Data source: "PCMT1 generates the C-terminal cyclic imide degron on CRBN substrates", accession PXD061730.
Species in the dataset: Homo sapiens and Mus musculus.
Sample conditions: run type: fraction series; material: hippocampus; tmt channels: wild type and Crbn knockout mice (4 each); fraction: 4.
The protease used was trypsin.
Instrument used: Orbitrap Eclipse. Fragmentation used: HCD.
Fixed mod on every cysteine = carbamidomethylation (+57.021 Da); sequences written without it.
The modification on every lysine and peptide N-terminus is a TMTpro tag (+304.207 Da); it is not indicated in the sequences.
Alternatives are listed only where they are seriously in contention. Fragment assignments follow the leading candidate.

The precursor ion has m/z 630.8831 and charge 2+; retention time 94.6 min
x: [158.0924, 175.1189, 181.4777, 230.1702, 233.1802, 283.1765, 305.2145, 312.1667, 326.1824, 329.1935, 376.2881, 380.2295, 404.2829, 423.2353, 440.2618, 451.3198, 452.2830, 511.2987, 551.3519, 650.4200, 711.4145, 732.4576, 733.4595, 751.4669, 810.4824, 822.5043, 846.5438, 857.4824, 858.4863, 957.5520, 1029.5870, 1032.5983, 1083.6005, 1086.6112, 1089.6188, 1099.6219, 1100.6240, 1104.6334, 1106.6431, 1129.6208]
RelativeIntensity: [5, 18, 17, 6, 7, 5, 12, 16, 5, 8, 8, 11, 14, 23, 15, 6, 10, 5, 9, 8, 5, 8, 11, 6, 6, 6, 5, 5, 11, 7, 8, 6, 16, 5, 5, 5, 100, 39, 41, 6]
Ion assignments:
y1: 175.12
y3: 329.19
y9: 857.48
b1: 404.28
b5: 732.46
y1-17: 158.09
y3-17: 312.17
y5-18: 511.30
a1: 376.29
intact tag: 305.21
Leading candidate: VLSGALSPGR [90%]
PTMs: only the fixed ones
Elemental formula: C49[13C]7H98N14[15N]2O16
Matched intensity: 19%
Bonds covered: 4 of 9
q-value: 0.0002
Neutral mass: 1259.752 Da
Probable second peptide in the scan: FVVTAPPAR (2+), giving y4 440.26, b2 551.35, b3 650.42, y7 711.41, b4 751.47, y8 810.48, b5 822.50